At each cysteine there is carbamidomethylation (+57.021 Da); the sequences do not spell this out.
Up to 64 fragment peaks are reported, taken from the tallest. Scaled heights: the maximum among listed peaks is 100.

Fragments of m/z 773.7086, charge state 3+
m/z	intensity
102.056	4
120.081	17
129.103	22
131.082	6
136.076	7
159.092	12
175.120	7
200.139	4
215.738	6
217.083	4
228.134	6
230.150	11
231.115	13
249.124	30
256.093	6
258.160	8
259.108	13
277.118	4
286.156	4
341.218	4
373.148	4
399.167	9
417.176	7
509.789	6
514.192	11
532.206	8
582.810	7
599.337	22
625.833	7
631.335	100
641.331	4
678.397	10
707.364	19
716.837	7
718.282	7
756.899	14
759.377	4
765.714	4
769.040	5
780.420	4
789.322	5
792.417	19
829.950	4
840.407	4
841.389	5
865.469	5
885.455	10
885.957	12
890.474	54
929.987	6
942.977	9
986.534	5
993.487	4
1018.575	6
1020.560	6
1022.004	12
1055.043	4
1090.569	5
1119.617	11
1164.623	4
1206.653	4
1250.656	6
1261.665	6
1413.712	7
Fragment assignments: y_1 +R = 175.120; y_6 = 678.397; y_8 +PD = 890.474; y_9 +K = 1018.575; y_9++ = 509.789; y_10 +T = 1119.617; y_11 +M = 1250.656; y_11++ = 625.833; y_12 +Y = 1413.712; y_12++ = 707.364; y_13++ +V = 756.899; y_14++ +A = 792.417; y_15++ +W = 885.455; y_16++ +D = 942.977; y_17++ +T = 993.487; y_18++ +G = 1022.004; b_2 +EF = 277.118; b_2-H2O = 259.108; b_4-H2O = 417.176; b_5-H2O = 532.206; b_6-H2O = 718.282; b_7-H2O = 789.322; a_1 = 102.056; a_2 = 249.124; int(TD) = 217.083; int(TK) = 230.150; imm(F) = 120.081; imm(Y) = 136.076; imm(W) = 159.092; y_15++ iso1 = 885.957
Leading candidate: EFGTDWAVYMTKPDGTFVVR
ID confidence: near certain, 99%
Modified residues: none | Theoretical neutral mass: 2318.1042 Da | Mass error: -0.1 ppm | Share of listed intensity explained: 52% | Backbone bonds with an ion: 13 of 19 | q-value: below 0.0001 | Protein match: Cytidine deaminase (Cda, P56389) | Protein positions: 108-127 | Precursor neutral mass: 2318.104 Da | Residues the ladder does not order: E1-F2, P13-D14, G15-V19

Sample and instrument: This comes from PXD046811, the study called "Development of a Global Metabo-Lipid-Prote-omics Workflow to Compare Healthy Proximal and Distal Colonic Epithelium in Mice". The sample material stems from Mus musculus. The sample: genotype: wild type; health: healthy. Proteins were proteolysed with trypsin. MS2 spectra: HCD, acquired on Q Exactive HF-X.